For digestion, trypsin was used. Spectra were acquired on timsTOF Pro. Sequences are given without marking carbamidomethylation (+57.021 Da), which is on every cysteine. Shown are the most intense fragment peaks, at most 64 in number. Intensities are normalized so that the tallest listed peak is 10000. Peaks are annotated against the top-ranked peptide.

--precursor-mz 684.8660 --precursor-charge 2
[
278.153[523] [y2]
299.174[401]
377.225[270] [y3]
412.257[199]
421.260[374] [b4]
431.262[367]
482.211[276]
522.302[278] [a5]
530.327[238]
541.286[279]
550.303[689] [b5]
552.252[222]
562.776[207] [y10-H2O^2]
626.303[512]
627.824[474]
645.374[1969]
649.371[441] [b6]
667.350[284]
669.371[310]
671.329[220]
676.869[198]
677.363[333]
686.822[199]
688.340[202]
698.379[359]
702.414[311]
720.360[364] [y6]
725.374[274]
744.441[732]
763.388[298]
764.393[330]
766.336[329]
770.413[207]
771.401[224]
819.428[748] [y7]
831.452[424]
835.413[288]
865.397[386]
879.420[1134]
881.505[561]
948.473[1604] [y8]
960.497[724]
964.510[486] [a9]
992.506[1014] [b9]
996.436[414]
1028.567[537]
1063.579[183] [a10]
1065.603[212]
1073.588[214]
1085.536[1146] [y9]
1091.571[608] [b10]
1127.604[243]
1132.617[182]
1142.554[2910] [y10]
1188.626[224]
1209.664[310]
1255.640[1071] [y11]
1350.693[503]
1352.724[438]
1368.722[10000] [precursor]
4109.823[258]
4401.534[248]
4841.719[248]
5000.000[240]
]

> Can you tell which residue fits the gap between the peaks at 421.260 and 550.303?
The gap amounts to 129.043; the matching residue is glutamate (E) at residue mass 129.043.

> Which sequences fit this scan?
LLGHEVEDVVMK (98%)

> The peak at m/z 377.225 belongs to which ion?
You are looking at y3 at m/z 377.225, which corresponds to the last 3 residues (VMK), charge 1+.

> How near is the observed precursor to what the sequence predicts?
The mass error is +4.1 ppm, as the calculated m/z is 684.8632.

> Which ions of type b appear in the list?
b4, b5, b6, b9 and b10.